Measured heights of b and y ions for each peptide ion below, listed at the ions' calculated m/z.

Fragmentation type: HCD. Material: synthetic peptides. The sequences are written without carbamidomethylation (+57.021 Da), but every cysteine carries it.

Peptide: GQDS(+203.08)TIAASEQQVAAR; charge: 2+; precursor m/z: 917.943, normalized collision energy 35
175.119: 1100 [y1], 246.156: 700 [y2], 301.114: 1100 [b3], 317.193: 1500 [y3], 416.262: 600 [y4],
544.320: 700 [y5], 672.379: 1700 [y6], 801.421: 1300 [y7], 888.453: 5000 [y8], 959.490: 6201 [y9],
1030.528: 10000 [y10], 1143.612: 3101 [y11], 1244.659: 1200 [y12]

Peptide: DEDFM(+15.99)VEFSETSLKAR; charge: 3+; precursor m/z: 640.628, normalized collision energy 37
175.119: 2400 [y1], 245.077: 6699 [b2], 246.156: 1700 [y2], 338.211: 1000 [y6 2+], 360.104: 6099 [b3],
374.251: 2300 [y3], 446.248: 1400 [y8 2+], 487.335: 1500 [y4], 519.783: 2400 [y9 2+], 574.367: 4099 [y5],
584.304: 1899 [y10 2+], 633.838: 1200 [y11 2+], 675.415: 6401 [y6], 707.356: 400 [y12 2+], 780.890: 300 [y13 2+],
804.457: 4700 [y7], 891.489: 10000 [y8], 1038.558: 9102 [y9], 1167.600: 8398 [y10], 1266.669: 3201 [y11]

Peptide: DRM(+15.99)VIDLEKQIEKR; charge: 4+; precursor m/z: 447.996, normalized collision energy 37
175.119: 10000 [y1], 210.089: 1700 [b3 2+], 272.135: 2500 [b2], 303.214: 3799 [y2], 419.171: 5098 [b3],
432.257: 2400 [y3], 465.772: 1600 [y7 2+], 518.239: 7598 [b4], 522.314: 2300 [y8 2+], 545.341: 3899 [y4],
579.828: 4199 [y9 2+], 631.323: 600 [b5], 673.399: 5601 [y5], 746.350: 600 [b6], 801.494: 2600 [y6],
930.537: 1700 [y7]

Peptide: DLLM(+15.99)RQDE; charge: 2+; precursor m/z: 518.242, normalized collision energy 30
148.060: 1300 [y1], 229.118: 8398 [b2], 263.087: 1300 [y2], 342.202: 2400 [b3], 404.187: 5298 [y6 2+],
444.716: 400 [b7 2+], 460.729: 500 [y7 2+], 547.247: 3899 [y4], 645.339: 600 [b5], 694.282: 7798 [y5],
773.397: 1300 [b6], 807.367: 10000 [y6], 888.424: 1300 [b7]

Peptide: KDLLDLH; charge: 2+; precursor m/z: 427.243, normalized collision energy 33
156.077: 10000 [y1], 269.161: 300 [y2], 357.213: 300 [b3], 384.188: 800 [y3], 470.297: 100 [b4],
497.272: 300 [y4], 585.324: 100 [b5], 698.408: 200 [b6], 725.383: 700 [y6]

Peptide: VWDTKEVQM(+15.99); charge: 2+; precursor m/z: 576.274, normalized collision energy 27
166.053: 2200 [y1], 286.155: 3201 [b2], 294.112: 900 [y2], 393.180: 200 [y3], 401.182: 600 [b3],
502.230: 200 [b4], 522.223: 200 [y4], 526.740: 900 [y8 2+], 650.318: 600 [y5], 751.365: 1801 [y6],
759.367: 600 [b6], 858.436: 800 [b7], 866.392: 10000 [y7], 986.494: 900 [b8], 1052.472: 1600 [y8]

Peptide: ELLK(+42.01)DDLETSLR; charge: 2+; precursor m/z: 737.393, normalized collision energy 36
175.119: 1400 [y1], 243.134: 2900 [b2], 288.203: 400 [y2], 356.218: 200 [b3], 375.235: 1000 [y3],
476.283: 2400 [y4], 559.788: 500 [y9 2+], 605.325: 2000 [y5], 616.330: 200 [y10 2+], 718.409: 4099 [y6],
833.436: 4500 [y7], 948.463: 10000 [y8], 1118.569: 5698 [y9], 1231.653: 2500 [y10]

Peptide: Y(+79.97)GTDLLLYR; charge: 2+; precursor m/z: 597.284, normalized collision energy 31
175.119: 3000 [y1], 301.058: 2700 [b2], 338.182: 7100 [y2], 402.106: 2100 [b3], 451.266: 9902 [y3],
517.133: 900 [b4], 564.350: 10000 [y4], 630.217: 1100 [b5], 677.434: 4500 [y5], 743.301: 700 [b6],
792.461: 5298 [y6], 893.509: 1899 [y7], 950.531: 1899 [y8]

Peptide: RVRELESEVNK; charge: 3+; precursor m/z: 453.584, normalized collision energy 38
147.113: 1300 [y1], 206.643: 300 [b3 2+], 256.177: 100 [b2], 261.156: 800 [y2], 271.164: 700 [b4 2+],
327.706: 300 [b5 2+], 360.224: 200 [y3], 392.227: 2100 [b6 2+], 412.278: 200 [b3], 435.743: 2300 [b7 2+],
500.265: 10000 [b8 2+], 549.799: 800 [b9 2+], 576.299: 100 [y5], 606.820: 800 [b10 2+], 783.447: 100 [b6],
870.479: 100 [b7], 999.522: 300 [b8]

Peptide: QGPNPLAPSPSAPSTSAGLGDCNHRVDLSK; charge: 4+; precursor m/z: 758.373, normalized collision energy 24
347.229: 300 [y3], 397.183: 800 [b4], 494.236: 500 [b5], 564.783: 200 [y9 2+], 577.281: 100 [y16 3+],
607.320: 1700 [b6], 638.643: 6699 [y18 3+], 650.807: 600 [y11 2+], 662.322: 1700 [y19 3+], 678.357: 5698 [b7],
707.349: 200 [y12 2+], 723.683: 5200 [y21 3+], 735.860: 1600 [y13 2+], 752.694: 300 [y22 3+], 771.378: 1300 [y14 2+],
785.045: 4299 [y23 3+], 808.724: 1100 [y24 3+], 814.894: 1100 [y15 2+], 846.419: 200 [y25 3+], 862.442: 2500 [b9],
865.418: 900 [y16 2+], 878.770: 400 [y26 3+], 908.934: 1100 [y17 2+], 957.460: 10000 [y18 2+], 992.979: 1000 [y19 2+],
1036.495: 800 [y20 2+], 1046.526: 400 [b11], 1085.021: 2100 [y21 2+], 1117.564: 1801 [b12], 1128.558: 600 [y9],
1177.064: 1000 [y23 2+], 1212.582: 100 [y24 2+]

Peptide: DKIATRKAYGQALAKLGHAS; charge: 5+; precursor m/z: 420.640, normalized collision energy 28
106.050: 2600 [y1], 177.087: 3101 [y2], 186.087: 700 [y4 2+], 242.629: 2800 [y5 2+], 244.129: 3201 [b2],
289.840: 300 [y9 3+], 306.677: 1700 [y6 2+], 314.146: 1899 [y3], 342.195: 2500 [y7 2+], 343.203: 500 [b6 2+],
349.870: 600 [b9 3+], 357.213: 2100 [b3], 368.877: 400 [b10 3+], 371.167: 6001 [y4], 398.737: 3401 [y8 2+],
405.888: 2700 [y12 3+], 411.563: 1600 [b11 3+], 428.250: 1100 [b4], 429.567: 4500 [y13 3+], 434.256: 6699 [y9 2+],
435.242: 3301 [b12 3+], 442.769: 1500 [b8 2+], 472.937: 1000 [b13 3+], 484.251: 7700 [y5], 498.285: 1801 [y10 2+],
524.301: 700 [b9 2+], 526.796: 2000 [y11 2+], 552.812: 1500 [b10 2+], 557.981: 900 [y16 3+], 581.660: 3899 [y17 3+],
596.016: 500 [b17 3+], 608.328: 800 [y12 2+], 612.346: 3000 [y6], 616.841: 2500 [b11 2+], 619.355: 500 [y18 3+],
641.702: 800 [b18 3+], 643.846: 2300 [y13 2+], 652.359: 10000 [b12 2+], 665.381: 800 [b19 3+], 683.383: 4299 [y7],
685.399: 400 [b6], 708.902: 2100 [b13 2+], 744.420: 1100 [b14 2+], 796.468: 600 [y8], 867.505: 400 [y9]

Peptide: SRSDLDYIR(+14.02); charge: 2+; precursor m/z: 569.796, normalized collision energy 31
189.135: 7002 [y1], 244.140: 1200 [b2], 302.219: 1400 [y2], 331.172: 200 [b3], 419.190: 100 [b7 2+],
446.199: 4500 [b4], 465.282: 8198 [y3], 526.280: 200 [y8 2+], 559.283: 200 [b5], 580.309: 1801 [y4],
674.310: 10000 [b6], 693.393: 4900 [y5], 808.420: 1500 [y6], 837.374: 4800 [b7], 895.452: 6499 [y7],
950.458: 3999 [b8]